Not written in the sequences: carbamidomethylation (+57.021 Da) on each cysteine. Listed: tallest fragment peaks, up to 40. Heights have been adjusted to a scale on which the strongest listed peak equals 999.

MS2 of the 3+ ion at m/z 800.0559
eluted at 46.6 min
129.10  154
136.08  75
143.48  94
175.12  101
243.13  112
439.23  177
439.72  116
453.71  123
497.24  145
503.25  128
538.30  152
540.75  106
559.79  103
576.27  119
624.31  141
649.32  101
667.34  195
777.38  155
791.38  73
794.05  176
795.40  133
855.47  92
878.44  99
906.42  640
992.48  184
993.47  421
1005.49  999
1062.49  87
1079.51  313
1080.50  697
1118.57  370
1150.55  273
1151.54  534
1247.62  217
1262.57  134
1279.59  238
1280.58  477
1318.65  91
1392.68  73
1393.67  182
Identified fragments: 175.12 = y1, 439.23 = y3, 538.30 = y4, 667.34 = y5, 795.40 = y6, 993.47 = y8, 497.24 = y8++, 1080.50 = y9, 540.75 = y9++, 1151.54 = y10, 576.27 = y10++, 1280.58 = y11, 1393.67 = y12, 649.32 = b5, 777.38 = b6, 906.42 = b7, 453.71 = b7++, 1005.49 = b8, 503.25 = b8++, 1118.57 = b9, 559.79 = b9++, 1247.62 = b10, 624.31 = b10++, 1318.65 = b11, 878.44 = y7-H2O, 439.72 = y7-H2O++, 1062.49 = y9-H2O, 1262.57 = y11-H2O, 794.05 = prec-H2O+++, 243.13 = internal EL, 136.08 = Imm-Y
First choice: KYELDQEVIEASN(-17.03)TQEVTYR
Confidence: moderate, 75%
Neutral mass: 2397.146 Da

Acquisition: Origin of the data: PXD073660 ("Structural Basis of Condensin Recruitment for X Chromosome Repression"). Origin (species): Caenorhabditis elegans. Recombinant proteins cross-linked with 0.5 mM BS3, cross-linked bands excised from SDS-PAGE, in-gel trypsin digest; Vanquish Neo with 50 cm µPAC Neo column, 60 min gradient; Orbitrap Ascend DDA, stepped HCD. Recorded for this sample: treatment: BS3 cross-linking; dose: 0.5 mM BS3; extract: in-gel trypsin digest of cross-linked bands. The digestion used trypsin. Analysis was carried out on Orbitrap Ascend.